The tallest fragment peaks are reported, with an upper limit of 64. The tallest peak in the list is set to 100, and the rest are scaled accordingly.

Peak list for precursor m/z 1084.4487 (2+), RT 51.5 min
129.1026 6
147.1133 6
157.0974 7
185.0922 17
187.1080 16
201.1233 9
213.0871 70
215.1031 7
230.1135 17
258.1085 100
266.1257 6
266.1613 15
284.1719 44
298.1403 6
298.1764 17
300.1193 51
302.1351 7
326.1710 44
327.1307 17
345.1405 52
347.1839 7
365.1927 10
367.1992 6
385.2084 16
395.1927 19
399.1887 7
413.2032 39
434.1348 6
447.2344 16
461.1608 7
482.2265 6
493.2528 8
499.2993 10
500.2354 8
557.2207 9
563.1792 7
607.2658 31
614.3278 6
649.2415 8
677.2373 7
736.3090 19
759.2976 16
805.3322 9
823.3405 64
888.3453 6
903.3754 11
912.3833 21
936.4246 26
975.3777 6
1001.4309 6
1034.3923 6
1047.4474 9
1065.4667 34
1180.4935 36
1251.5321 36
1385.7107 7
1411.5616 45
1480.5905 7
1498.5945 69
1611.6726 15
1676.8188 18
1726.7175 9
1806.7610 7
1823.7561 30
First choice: [Carbamyl]-DVSPDLSC[Carbamidomethyl]ADEISEC[Carbamidomethyl]YHK
Match confidence: secure
Also possible: none
PTMs: carbamylation on the N-terminus, carbamidomethylation on C8 and carbamidomethylation on C15
Chemical formula: C88H134N24O36S2
Intensity explained: 81%
Bond coverage: 16 of 17
From protein: Chloride channel CLIC-like protein 1 (CLCC1, Q96S66)
Position in protein: 53-70
Measured neutral mass: 2166.883 Da
Ion assignments: 129.1026 -> y1-H2O+, 147.1133 -> y1+, 157.0974 -> internal SP-CO, 185.0922 -> internal SP, 187.1080 -> internal VS, 201.1233 -> internal LS, 213.0871 -> internal PD, 230.1135 -> a2+, 258.1085 -> b2+, 266.1613 -> y2-H2O+, 284.1719 -> y2+, 300.1193 -> internal SPD, 326.1710 -> internal PDL, 327.1307 -> b3-H2O+, 345.1405 -> b3+, 399.1887 -> internal VSPD, 413.2032 -> internal SPDL, 434.1348 -> internal SC[Carbamidomethyl]AD, 447.2344 -> y3+, 461.1608 -> internal C[Carbamidomethyl]YH, 557.2207 -> b5+, 607.2658 -> y4+, 736.3090 -> y5+, 805.3322 -> y6-H2O+, 823.3405 -> y6+, 903.3754 -> y15-H2O++, 912.3833 -> y15++, 936.4246 -> y7+, 1047.4474 -> y8-H2O+, 1065.4667 -> y8+, 1180.4935 -> y9+, 1251.5321 -> y10+, 1411.5616 -> y11+, 1480.5905 -> y12-H2O+, 1498.5945 -> y12+, 1611.6726 -> y13+, 1726.7175 -> y14+, 1823.7561 -> y15+

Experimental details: organism=Homo sapiens. Recorded for this sample: clinical group: histologically normal; time: adult; material: CD4+ T cells; extract: basic reversed-phase peptide fractionation; method: basic reversed-phase fractionation, LTQ Orbitrap Elite; fraction: 11. Protein digestion was performed with trypsin. Fragmentation used: HCD.